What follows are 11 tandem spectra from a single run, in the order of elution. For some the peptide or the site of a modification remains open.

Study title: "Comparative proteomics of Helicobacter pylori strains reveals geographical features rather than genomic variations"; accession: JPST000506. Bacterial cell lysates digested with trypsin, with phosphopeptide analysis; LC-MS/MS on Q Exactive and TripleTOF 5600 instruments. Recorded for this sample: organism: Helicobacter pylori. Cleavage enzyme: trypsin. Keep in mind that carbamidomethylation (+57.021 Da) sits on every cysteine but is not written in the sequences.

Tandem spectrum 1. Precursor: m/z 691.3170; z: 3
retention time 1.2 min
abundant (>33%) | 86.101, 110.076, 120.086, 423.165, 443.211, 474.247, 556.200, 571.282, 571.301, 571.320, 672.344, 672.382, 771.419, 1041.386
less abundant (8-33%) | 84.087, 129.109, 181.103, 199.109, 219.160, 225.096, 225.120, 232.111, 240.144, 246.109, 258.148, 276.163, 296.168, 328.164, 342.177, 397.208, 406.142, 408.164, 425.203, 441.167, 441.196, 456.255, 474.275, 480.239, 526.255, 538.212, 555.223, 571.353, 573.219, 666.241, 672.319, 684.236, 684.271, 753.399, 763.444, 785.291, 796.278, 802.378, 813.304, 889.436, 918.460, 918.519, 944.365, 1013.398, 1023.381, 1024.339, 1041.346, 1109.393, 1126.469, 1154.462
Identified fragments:
225.096: b2
258.148: y2-H2O
276.163: y2
328.164: y6-NH3 2+
342.177: int. NNL
397.208: int. TPPT
423.165: b4-H2O
425.203: int. PPTE
441.167: b4
456.255: y4-H2O
474.247: y4
474.275: int. NLFV
556.200: b5
571.301: y5
666.241: b6-H2O
672.344: y6
684.271: b6
753.399: y7-H2O
771.419: y7
785.291: a7
796.278: b7-NH3
813.304: b7
918.519: y8
1023.381: b9-H2O
1024.339: b9-NH3
1041.386: b9
1126.469: a10
1154.462: b10
Top hit: HSSEDQENNLFVTPPTEK
Match confidence: 99%
Theoretical neutral mass: 2070.9494 Da | Intensity explained: 45% | Bond coverage: 12 of 17 | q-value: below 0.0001

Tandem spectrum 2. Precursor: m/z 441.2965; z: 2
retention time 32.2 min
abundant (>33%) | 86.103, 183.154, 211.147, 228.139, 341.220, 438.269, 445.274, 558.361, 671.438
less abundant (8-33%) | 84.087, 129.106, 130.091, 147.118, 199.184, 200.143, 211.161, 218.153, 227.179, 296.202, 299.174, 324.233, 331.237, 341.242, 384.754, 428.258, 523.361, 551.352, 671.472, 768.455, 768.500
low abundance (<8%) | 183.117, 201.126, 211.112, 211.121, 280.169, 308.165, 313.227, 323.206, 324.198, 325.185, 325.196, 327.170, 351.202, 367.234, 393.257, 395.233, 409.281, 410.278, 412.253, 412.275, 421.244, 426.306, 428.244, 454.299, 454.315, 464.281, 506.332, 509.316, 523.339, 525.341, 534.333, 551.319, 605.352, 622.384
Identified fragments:
129.106: y1-H2O
130.091: y1-NH3
147.118: y1
183.154: a2
199.184: int. II-CO
200.143: y2-H2O
201.126: y2-NH3
211.147: b2
218.153: y2
227.179: int. II
228.139: int. IN
299.174: int. NIA
313.227: y3-H2O
324.233: b3
331.237: y3
341.220: int. IIN
384.754: y7 2+
412.253: int. INIA
428.244: y4-NH3
438.269: int. PIIN
445.274: y4
454.299: int. IINI
523.361: a5
534.333: b5-NH3
551.352: b5
558.361: y5
671.438: y6
768.500: y7
Top hit: IPIINIAK
Match confidence: 99%
Theoretical neutral mass: 880.5746 Da | Intensity explained: 78% | Bond coverage: 7 of 7 | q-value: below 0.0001 | Species: Helicobacter pylori

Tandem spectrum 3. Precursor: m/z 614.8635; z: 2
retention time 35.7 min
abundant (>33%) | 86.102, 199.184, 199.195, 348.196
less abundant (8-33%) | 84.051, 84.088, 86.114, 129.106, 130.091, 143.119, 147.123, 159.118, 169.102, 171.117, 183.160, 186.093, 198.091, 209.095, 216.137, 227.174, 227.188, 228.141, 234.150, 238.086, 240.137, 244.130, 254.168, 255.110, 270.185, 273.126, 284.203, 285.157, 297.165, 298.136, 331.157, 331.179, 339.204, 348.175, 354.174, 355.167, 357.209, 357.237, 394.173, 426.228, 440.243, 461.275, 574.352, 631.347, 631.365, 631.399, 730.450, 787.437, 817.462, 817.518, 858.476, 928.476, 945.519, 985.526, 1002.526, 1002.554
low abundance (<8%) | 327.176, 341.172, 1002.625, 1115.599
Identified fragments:
130.091: y1-NH3
199.184: a2
216.137: y2-H2O
227.174: b2
234.150: y2
244.130: int. SVG
284.203: b3
331.157: y3-NH3
348.196: y3
357.209: y7-NH3 2+
461.275: y4
574.352: y5
631.365: y6
730.450: y7
817.462: y8
928.476: y9-NH3
945.519: y9
985.526: y10-NH3
1002.554: y10
1115.599: y11
Top hit: ILGQSVGLLNSK
Match confidence: 99%
Theoretical neutral mass: 1227.7187 Da | Intensity explained: 38% | Bond coverage: 10 of 11 | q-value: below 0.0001

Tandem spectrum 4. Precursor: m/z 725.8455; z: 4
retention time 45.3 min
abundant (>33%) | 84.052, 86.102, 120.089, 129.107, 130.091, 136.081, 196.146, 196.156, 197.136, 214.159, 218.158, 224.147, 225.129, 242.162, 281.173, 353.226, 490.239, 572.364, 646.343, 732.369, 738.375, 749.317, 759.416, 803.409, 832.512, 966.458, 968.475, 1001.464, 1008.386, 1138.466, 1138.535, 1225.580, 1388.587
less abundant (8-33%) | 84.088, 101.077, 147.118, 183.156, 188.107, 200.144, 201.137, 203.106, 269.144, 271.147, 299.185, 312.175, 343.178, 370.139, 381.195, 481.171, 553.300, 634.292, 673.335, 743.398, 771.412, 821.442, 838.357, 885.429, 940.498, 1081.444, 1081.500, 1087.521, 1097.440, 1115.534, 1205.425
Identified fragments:
129.107: y1-H2O
130.091: y1-NH3
147.118: y1
200.144: y2-H2O
214.159: a2
218.158: y2
224.147: b2-H2O
225.129: b2-NH3
242.162: b2
281.173: b3-H2O
299.185: b3
343.178: int. GER
490.239: int. FGER
732.369: y6
803.409: y7
966.458: y8
1081.500: y9
1138.535: y10
1225.580: y11
1388.587: y12
Top hit: QLGVFGERPIANTEYSGDYAQRDDAK
Match confidence: 90%
Theoretical neutral mass: 2899.3737 Da | Intensity explained: 35% | Bond coverage: 11 of 25 | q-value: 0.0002 | Species: Helicobacter pylori

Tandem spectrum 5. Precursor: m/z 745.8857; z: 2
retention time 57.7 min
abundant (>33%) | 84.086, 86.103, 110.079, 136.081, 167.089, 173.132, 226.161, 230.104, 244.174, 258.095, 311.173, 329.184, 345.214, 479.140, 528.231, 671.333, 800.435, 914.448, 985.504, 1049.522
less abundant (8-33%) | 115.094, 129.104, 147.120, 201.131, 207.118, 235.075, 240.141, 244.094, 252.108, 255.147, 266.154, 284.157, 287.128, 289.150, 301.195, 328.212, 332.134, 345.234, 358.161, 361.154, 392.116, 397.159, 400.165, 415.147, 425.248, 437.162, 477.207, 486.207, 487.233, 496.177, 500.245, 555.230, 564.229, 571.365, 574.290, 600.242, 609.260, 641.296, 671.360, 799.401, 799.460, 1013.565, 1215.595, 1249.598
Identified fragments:
129.104: y1-H2O
244.174: y2
311.173: b4-H2O
329.184: b4
345.214: y3
571.365: y5
1049.522: y9
1249.598: y11
Top hit: AGISISM[+15.9949]EDIITPK
Match confidence: 90%
Theoretical neutral mass: 1489.7698 Da | Intensity explained: 14% | Bond coverage: 6 of 13 | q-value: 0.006 | Species: Helicobacter pylori

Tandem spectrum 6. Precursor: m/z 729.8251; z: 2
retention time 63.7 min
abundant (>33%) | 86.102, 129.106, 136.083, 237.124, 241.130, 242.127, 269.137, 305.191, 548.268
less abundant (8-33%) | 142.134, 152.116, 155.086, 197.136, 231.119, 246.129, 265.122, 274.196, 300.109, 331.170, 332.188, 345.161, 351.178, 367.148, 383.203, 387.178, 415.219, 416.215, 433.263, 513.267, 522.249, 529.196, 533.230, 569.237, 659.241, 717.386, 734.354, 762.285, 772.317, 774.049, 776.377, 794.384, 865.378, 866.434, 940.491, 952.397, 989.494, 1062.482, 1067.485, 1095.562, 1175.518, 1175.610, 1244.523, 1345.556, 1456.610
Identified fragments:
197.136: b2-H2O
305.191: y3
415.219: y4-H2O
416.215: y4-NH3
548.268: y5
865.378: y7
952.397: y8
1244.523: y10
1345.556: y11
Top hit: LTYESWMDQTGK
Match confidence: 99%
Theoretical neutral mass: 1457.6497 Da | Intensity explained: 18% | Bond coverage: 6 of 11 | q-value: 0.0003 | Species: Helicobacter pylori

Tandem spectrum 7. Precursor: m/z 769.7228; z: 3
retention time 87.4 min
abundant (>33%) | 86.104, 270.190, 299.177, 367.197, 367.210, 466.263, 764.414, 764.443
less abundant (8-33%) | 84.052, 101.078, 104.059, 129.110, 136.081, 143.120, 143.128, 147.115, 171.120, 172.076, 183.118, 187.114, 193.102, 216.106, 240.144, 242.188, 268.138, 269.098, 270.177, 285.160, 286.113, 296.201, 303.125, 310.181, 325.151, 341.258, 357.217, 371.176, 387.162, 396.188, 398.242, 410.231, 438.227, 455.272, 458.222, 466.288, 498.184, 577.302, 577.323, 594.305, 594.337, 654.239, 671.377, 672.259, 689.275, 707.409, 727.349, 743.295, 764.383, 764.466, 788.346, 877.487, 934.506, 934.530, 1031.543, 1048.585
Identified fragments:
147.115: y1
242.188: a3
270.177: b3
285.160: int. NGI
286.113: int. NNG
299.177: int. GIQ
310.181: y2
357.217: int. GIVS
367.197: y3
387.162: int. TNNG
398.242: int. GIQV
466.263: y4
577.302: y5-NH3
594.337: y5
671.377: b7
707.409: y6
764.443: y7
877.487: y8
934.530: y9
1031.543: y10-NH3
1048.585: y10
Top hit: VGIVSSQTNNGAMNGIGIQVGYK
Match confidence: 99%
Theoretical neutral mass: 2306.1689 Da | Intensity explained: 34% | Bond coverage: 12 of 22 | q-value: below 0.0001

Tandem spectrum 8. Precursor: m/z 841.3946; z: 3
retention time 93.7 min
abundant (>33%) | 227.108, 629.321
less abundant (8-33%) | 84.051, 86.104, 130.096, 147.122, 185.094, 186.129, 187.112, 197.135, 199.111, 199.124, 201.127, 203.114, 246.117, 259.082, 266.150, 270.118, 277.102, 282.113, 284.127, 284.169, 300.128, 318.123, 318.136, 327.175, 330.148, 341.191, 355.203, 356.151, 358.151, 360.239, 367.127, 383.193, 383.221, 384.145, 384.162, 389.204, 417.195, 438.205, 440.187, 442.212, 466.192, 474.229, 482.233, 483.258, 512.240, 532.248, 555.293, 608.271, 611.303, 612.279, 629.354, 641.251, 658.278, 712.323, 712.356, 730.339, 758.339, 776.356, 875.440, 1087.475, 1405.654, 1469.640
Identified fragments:
185.094: b2-H2O
284.127: int. PEG
300.128: b3-H2O
318.123: b3
383.193: int. PEGV
384.145: int. PGDN
389.204: a4
417.195: b4
438.205: y8 2+
532.248: y5
611.303: y6-H2O
612.279: y6-NH3
629.321: y6
712.356: y7-CH4SO
758.339: y7-H2O
776.356: y7
875.440: y8
Top hit: TTDVTGSITLPEGVEM[+15.9949]VM[+15.9949]PGDNVK
Match confidence: 60%

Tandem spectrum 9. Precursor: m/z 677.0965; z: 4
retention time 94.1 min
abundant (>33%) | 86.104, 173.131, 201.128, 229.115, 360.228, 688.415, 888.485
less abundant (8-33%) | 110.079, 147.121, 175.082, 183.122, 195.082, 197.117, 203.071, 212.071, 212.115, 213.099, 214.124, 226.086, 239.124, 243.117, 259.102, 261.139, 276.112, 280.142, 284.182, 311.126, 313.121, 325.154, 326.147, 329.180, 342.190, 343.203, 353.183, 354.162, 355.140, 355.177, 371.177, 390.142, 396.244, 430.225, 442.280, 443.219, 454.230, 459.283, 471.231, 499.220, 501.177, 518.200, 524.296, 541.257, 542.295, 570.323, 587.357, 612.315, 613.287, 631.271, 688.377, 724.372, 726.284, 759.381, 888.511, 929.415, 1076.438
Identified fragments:
203.071: b2
343.203: y3-NH3
360.228: y3
442.280: y4-NH3
459.283: y4
541.257: b6-H2O
570.323: y5-NH3
587.357: y5
688.415: y6
888.511: y8
929.415: b9
1076.438: b10
Top hit: SDLGSVQNQM[+15.9949]ISTVNNISITQVNVK
Match confidence: 90%
Theoretical neutral mass: 2704.3702 Da | Intensity explained: 19% | Bond coverage: 8 of 24 | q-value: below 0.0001 | Species: Helicobacter pylori

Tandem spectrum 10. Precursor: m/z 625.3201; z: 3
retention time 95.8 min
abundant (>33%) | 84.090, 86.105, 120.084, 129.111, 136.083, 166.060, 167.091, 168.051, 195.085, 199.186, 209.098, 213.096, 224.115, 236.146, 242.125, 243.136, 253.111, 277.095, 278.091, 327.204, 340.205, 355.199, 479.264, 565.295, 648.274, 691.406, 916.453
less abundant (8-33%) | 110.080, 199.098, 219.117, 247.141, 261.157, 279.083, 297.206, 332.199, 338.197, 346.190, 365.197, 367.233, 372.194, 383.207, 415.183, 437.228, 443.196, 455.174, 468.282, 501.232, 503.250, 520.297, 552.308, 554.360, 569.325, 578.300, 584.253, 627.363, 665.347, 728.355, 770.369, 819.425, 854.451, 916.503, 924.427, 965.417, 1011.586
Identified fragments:
120.084: F immonium
243.136: b2
261.157: y2
332.199: y3
340.205: b3
437.228: b7 2+
479.264: y4
565.295: y9 2+
691.406: y6
728.355: b6-NH3
854.451: y7
Top hit: NKPIEYQM[+15.9949]YLVFANK
Match confidence: 99%
Theoretical neutral mass: 1872.9444 Da | Intensity explained: 17% | Bond coverage: 9 of 14 | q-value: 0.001

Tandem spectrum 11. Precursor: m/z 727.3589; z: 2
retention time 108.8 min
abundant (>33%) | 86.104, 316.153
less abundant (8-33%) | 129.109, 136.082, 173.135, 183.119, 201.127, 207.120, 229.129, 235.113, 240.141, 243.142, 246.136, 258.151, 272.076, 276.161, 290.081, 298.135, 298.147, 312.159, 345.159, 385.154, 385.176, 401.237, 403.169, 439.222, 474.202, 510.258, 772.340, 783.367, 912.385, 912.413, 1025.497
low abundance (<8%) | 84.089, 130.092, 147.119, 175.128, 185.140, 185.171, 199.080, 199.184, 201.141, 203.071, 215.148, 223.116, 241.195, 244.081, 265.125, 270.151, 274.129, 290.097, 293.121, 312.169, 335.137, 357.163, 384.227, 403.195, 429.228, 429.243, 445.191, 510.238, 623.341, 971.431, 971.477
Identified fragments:
147.119: y1
173.135: a2
183.119: b2-H2O
201.127: b2
258.151: y2-H2O
276.161: y2
298.135: b3-H2O
316.153: b3
345.159: int. CIA
385.154: int. IEC-H2O
401.237: a4
403.169: int. IEC
429.228: b4
429.243: int. SDLI
439.222: y3
474.202: int. ECIA
510.258: y4
623.341: y5
783.367: y6
912.413: y7
1025.497: y8
Top hit: ISDLIECIAYEK
Match confidence: 99%
Theoretical neutral mass: 1452.7170 Da | Intensity explained: 43% | Bond coverage: 10 of 11 | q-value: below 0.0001 | Species: Helicobacter pylori